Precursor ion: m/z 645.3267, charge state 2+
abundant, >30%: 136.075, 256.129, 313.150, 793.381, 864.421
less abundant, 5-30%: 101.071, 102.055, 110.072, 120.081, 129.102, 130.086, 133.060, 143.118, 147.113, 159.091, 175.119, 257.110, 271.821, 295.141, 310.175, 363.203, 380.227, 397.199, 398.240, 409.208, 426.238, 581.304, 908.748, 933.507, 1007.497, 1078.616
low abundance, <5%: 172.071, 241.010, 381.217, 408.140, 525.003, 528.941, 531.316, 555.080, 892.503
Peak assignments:
* 175.119 = y1
* 581.304 = y5
* 793.381 = y7
* 397.199 = y7++
* 864.421 = y8
* 256.129 = b2
* 313.150 = b3
* 426.238 = b4
* 295.141 = b3-H2O
* 409.208 = b4-NH3
* 398.240 = a4
* 172.071 = int NG
* 120.081 = imm F
Best hit: (fo)-INGIAPDTFGTR, probability 0.85 / none of these, probability 0.15
Formula: C56H88N16O19; Error: -1.8 ppm; Bonds covered: 6 of 11; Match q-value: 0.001; Species: Flavobacterium johnsoniae; Observed mass: 1288.639 Da

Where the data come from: The origin of the sample is Flavobacterium johnsoniae. Recorded for this sample: strain: CJ1827 (streptomycin-resistant derivative of ATCC 17061); material: cell lysate; medium: Casitone Yeast Extract (CYE); extract: anti-GFP co-immunoprecipitation after DSSO cross-linking. Protein digestion was performed with trypsin. The instrument in this experiment was Q Exactive Plus. Where isotope peaks gave a fragment's charge, it was converted to its singly charged m/z.